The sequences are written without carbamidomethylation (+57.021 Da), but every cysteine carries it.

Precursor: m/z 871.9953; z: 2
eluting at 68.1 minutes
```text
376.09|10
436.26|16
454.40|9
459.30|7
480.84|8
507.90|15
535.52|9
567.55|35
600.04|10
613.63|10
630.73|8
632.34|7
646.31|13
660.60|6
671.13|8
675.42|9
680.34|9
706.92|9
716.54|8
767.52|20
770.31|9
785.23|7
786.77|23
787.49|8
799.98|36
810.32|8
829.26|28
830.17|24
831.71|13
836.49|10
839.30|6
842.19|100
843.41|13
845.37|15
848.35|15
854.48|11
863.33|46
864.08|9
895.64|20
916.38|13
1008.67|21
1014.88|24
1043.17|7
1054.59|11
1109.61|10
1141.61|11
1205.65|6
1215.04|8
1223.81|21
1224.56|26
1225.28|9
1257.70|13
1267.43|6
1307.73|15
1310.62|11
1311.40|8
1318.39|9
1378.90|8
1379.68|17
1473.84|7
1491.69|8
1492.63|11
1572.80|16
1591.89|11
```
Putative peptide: AVVYSNTIQSIMAIVK[Label:13C(6)]
Estimated confidence: 99%
Mods: a heavy SILAC label on K16 | Chemical formula: C72[13C]6H133N19O23S | Theoretical neutral mass: 1741.9744 Da | Matched intensity: 31% | Backbone bonds with an ion: 12 of 15 | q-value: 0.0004
Labelled peaks: y4 at 436.26, y5 at 567.55, y6 at 680.34, y7 at 767.52, y15^2 at 836.49, b8 at 848.35, parent-H2O^2 at 863.33, y8 at 895.64, y9 at 1008.67, y10 at 1109.61, y11-H2O at 1205.65, y11 at 1223.81, b12 at 1307.73, y12 at 1310.62, b13 at 1378.90, b14 at 1491.69, y14 or b15-H2O at 1572.80

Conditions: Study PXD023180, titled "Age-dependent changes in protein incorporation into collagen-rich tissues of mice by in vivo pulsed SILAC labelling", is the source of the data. Sampled organism(s): Mus musculus. The protease used was trypsin. The fragmentation method was CID. MS2 resolution: low (0.5 m/z tolerance).